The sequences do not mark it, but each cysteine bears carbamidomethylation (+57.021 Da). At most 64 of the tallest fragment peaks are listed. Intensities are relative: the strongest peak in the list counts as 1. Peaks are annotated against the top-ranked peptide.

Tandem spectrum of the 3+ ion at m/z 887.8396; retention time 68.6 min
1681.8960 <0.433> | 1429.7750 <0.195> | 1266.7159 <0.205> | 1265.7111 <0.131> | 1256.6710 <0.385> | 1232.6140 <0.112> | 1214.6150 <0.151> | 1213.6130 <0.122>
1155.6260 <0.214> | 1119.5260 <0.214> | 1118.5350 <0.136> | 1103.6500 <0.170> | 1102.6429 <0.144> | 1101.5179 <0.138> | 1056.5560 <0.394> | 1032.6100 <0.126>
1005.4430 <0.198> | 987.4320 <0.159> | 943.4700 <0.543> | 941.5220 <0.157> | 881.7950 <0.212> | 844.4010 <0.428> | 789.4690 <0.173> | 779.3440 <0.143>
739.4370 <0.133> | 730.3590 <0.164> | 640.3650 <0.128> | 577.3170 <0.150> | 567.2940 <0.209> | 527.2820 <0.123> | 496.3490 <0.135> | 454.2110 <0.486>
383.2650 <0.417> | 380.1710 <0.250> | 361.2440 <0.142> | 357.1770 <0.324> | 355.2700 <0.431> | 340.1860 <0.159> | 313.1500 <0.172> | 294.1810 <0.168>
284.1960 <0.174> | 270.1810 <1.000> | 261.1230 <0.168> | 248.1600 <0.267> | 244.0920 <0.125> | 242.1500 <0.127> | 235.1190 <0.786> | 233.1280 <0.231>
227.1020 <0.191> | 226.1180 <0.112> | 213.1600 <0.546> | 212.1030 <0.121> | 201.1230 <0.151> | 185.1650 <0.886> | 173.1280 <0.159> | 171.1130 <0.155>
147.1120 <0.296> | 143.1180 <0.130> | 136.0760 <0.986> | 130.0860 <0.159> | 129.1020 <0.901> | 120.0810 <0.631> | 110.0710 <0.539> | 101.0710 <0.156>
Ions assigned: 101.0710 [imm. Q]; 120.0810 [imm. F]; 129.1020 [y1-18]; 130.0860 [y1-17]; 136.0760 [imm. Y]; 143.1180 [internal GL-28]; 147.1120 [y1]; 171.1130 [internal GL]; 173.1280 [internal TV-28]; 185.1650 [a2]; 201.1230 [internal TV]; 212.1030 [internal PN]; 213.1600 [b2]; 242.1500 [internal IQ]; 244.0920 [internal QD]; 270.1810 [b3]; 284.1960 [internal GLI]; 294.1810 [y2]; 313.1500 [internal PNT]; 355.2700 [a4]; 357.1770 [internal IQD]; 383.2650 [b4]; 454.2110 [y3]; 496.3490 [b5]; 527.2820 [internal PNTIT]; 567.2940 [y4]; 730.3590 [y5]; 739.4370 [b7]; 844.4010 [y6]; 943.4700 [y7]; 1056.5560 [y8]; 1155.6260 [y9]; 1256.6710 [y10]; 1265.7111 [y22-18^2+]; 1681.8960 [y14]
Interpretation: IVGLIQDLKPNTITVLVNYLCFK, 99%
Formula: C124H205N29O33S | Error: -0.2 ppm | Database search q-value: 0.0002 | Measured neutral mass: 2660.497 Da

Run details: Proteolysis: trypsin. The instrument in this experiment was Q Exactive HF-X.